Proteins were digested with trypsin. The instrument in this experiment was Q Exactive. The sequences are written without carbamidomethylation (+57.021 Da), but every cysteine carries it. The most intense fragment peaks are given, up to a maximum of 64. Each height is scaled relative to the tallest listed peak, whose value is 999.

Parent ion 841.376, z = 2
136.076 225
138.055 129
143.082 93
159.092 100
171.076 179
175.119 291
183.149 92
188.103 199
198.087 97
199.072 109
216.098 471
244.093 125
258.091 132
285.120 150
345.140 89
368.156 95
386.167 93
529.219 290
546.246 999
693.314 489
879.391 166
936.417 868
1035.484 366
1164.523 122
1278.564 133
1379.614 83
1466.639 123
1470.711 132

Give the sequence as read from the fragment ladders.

From precursor m/z 841.376 and charge 2+, the neutral mass comes to 1680.737 Da.

The y-ion series, read from the C-terminus, with a start of 19.018 (water plus a proton):
y1 175.119: +156.101 = R
y(n) 546.246: +371.127 = a gap (residues unknown)
y(n) 693.314: +147.068 = F
y(n) 879.391: +186.077 = W
y(n) 936.417: +57.026 = G
y(n) 1035.484: +99.067 = V
y(n) 1164.523: +129.039 = E
y(n) 1278.564: +114.041 = N
y(n) 1379.614: +101.050 = T
y(n) 1466.639: +87.025 = S
Taking the last y ion from MH+ leaves 215.11 = a mass that would fit N + T, or Q + S

These singly charged ions give only part of the sequence: [215.11]STNEVGWF[371.127]R.

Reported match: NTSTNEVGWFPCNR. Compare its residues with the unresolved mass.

215.11: NT, 215.091 by calculation
371.127: PC(cam)N, 371.126 by calculation
Peptide mass: 1680.731 Da (calculated).

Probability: 0.99
Matched peaks: 175.119: y1, 546.246: y4, 693.314: y5, 879.391: y6, 936.417: y7, 1035.484: y8, 1164.523: y9, 1278.564: y10, 1379.614: y11, 1466.639: y12, 216.098: b2, 529.219: y4-NH3, 198.087: b2-H2O, 199.072: b2-NH3, 285.120: b3-H2O, 386.167: b4-H2O, 188.103: a2, 244.093: NE internal, 258.091: PC internal, 345.140: TNE internal, 159.092: imm. W